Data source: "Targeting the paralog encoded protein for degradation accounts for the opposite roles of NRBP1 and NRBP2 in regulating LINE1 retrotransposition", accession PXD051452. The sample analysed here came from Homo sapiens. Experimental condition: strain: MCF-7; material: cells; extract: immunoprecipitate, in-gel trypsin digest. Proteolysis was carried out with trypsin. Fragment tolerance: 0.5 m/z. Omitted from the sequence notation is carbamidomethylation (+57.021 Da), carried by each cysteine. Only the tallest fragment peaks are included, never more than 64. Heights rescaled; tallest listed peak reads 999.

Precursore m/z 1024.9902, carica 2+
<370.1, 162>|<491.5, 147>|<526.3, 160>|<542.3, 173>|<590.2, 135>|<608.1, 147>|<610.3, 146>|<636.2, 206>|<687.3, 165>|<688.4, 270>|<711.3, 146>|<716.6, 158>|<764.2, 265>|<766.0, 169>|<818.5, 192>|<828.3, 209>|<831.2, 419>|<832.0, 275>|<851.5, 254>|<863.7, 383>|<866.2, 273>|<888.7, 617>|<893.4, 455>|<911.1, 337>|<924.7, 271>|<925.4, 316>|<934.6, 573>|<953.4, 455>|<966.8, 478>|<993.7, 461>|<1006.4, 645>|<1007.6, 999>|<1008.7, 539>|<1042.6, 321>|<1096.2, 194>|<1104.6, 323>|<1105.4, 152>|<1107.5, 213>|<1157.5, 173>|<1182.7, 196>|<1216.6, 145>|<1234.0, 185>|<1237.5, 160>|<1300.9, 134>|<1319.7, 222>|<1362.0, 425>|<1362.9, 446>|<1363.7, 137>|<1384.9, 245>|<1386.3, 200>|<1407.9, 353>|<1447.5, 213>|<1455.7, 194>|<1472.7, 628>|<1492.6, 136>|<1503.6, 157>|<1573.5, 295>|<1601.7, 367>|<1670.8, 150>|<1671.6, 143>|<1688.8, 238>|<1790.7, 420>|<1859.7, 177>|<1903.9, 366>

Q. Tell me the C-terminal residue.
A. Lysine (K).

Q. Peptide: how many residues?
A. 19 residues long.

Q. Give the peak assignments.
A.
y9: 1104.6
y16++: 888.7
y17++: 953.4
b14: 1472.7
b15: 1601.7
b16: 1688.8
b4-H2O: 370.1
b6-NH3: 542.3
b14-NH3: 1455.7
b16-H2O: 1670.8
y6-H2O or b7: 688.4
y9 iso1: 1105.4
b16-H2O iso1: 1671.6

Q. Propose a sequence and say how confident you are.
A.
1) GSENGNEGSLLEREESTLK 99%